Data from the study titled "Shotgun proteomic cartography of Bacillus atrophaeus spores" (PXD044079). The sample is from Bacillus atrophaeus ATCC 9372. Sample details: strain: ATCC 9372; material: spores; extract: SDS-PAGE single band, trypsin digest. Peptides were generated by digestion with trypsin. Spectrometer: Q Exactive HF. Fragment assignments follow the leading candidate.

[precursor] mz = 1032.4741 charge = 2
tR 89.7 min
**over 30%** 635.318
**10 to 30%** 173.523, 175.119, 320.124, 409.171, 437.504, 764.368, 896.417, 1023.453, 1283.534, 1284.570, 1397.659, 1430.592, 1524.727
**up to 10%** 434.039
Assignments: 635.318 = y5; 764.368 = y6 +E; 1524.727 = y12; 409.171 = b4; 896.417 = b8; 320.124 = b3-H2O; 1023.453 = precursor-H2O^2
Candidate sequences: {"SSYAMKIDFEQEPPMYK": 0.90}
Theoretical neutral mass: 2062.9380 Da
Mass error: -2.1 ppm
Intensity explained: 66%
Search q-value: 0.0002
Organism: Bacillus atrophaeus
Measured neutral mass: 2062.934 Da